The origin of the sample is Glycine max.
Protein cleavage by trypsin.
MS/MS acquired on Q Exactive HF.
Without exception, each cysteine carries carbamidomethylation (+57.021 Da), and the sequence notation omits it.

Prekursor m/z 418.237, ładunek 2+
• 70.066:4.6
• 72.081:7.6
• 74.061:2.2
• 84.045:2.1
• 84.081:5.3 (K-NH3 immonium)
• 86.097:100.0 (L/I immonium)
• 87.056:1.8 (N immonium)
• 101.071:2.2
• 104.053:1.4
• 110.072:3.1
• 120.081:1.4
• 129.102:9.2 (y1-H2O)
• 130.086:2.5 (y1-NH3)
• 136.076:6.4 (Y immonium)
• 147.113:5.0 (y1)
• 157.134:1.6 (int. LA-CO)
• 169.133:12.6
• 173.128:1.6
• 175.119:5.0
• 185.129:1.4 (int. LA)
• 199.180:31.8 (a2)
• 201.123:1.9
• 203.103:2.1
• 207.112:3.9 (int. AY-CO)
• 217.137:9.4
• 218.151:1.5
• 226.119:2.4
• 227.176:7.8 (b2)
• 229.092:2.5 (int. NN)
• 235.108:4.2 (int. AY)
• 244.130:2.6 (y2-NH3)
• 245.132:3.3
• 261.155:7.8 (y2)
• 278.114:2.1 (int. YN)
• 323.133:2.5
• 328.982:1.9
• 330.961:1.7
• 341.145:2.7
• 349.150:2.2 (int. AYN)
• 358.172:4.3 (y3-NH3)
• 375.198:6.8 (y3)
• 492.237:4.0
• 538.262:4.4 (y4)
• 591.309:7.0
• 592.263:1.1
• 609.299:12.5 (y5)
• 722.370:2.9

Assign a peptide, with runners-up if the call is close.
LLAYNNK - confident, 99%

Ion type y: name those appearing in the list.
y1, y2, y3, y4 and y5.

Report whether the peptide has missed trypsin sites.
No site was missed.

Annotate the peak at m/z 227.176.
The m/z 227.176 peak is b2, meaning the first 2 residues (LL), charge 1+.